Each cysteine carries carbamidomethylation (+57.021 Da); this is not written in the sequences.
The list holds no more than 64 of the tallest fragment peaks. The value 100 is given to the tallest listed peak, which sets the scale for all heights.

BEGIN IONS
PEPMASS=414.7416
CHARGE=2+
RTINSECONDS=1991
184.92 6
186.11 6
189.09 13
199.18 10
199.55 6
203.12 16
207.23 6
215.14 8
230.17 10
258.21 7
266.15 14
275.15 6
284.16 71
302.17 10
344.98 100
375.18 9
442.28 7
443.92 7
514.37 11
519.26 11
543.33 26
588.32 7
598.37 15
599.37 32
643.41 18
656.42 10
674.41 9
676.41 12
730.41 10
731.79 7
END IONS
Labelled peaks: 442.28 is y4, 598.37 is y6 +GV, 203.12 is a2
Best match: VMGVGPLR (confidence 0.90)
Modified residues: none | Chemical formula: C36H65N11O9S | Calculated monoisotopic mass: 827.4687 Da | Share of listed intensity explained: 8% | Protein: Nucleoporin NUP152 (NUP152, G0SDP9) | Precursor neutral mass: 827.469 Da | Residues whose order the peaks leave open: V1-M2, G3-V4, G5-R8

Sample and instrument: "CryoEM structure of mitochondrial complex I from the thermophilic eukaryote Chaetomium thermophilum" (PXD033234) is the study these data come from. The sample comes from Thermochaetoides thermophila. Recorded for this sample: material: purified mitochondrial complex I. Proteins were cut into peptides with trypsin. Instrument: Orbitrap Fusion Lumos; fragmentation: HCD.